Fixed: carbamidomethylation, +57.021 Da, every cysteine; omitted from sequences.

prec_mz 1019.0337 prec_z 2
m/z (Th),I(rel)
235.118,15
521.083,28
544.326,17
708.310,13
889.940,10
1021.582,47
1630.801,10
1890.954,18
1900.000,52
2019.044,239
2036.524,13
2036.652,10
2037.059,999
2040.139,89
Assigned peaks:
ion	m/z
y4	544.326
y16	1900.000
b2 +HP	235.118
b6	708.310
b14	1630.801
b16 +FL	1890.954
parent	2037.059
Proposed peptides:
- HPASEWPFLIISDHFLK, 90%
Modifications: none; Calculated mass: 2036.0520 Da; Mass error: +0.4 ppm; Intensity explained: 72%; Bonds covered: 6 of 16; Protein's organism: Mus musculus; Order taken from the database: A3-W6, P7-D13, F15-L16

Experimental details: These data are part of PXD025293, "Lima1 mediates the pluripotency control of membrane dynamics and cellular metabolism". The sample was prepared from Mus musculus. Sample details: treatment: proximity-dependent biotinylation of Lima1 interactors; extract: anti-biotin antibody enrichment of biotinylated peptides. Digestion was done with trypsin. Instrument | timsTOF Pro. Peaks come from MaxQuant's processed lists, in which most multiply charged fragments are given as 1+.